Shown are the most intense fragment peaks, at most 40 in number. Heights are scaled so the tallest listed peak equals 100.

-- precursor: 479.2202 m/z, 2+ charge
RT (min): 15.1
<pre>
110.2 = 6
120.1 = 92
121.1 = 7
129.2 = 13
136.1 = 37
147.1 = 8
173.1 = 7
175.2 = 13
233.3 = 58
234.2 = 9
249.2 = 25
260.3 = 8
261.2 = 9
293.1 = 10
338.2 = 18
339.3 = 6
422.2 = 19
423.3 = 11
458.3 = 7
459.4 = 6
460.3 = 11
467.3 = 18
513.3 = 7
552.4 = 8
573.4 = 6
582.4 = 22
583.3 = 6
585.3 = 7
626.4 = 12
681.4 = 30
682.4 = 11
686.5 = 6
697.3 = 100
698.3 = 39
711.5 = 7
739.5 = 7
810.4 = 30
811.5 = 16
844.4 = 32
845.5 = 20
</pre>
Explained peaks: 175.2 (y1), 338.2 (y2), 467.3 (y3), 582.4 (y4), 697.3 (y5), 810.4 (y6), 261.2 (b2), 233.3 (a2), 136.1 (imm. Y), 583.3 (y4 isotope), 698.3 (y5 isotope), 811.5 (y6 isotope)
Shortlist:
1. FLDDEYR, probability 99%
Modifications: none; Molecular formula: C43H60N10O15; Calculated mass: 956.4240 Da; Explained intensity: 48%; Cleavages seen: 6 of 6

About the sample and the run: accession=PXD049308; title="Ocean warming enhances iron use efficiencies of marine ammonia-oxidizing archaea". The biological material was derived from Nitrosopumilus maritimus SCM1. Recorded for this sample: strain: SCM1; material: whole cells; medium: trace metal clean medium with 1 mM ammonia. The protease used was trypsin. MS/MS acquired on Orbitrap Fusion. Expect fragment mass errors of up to 0.5 m/z.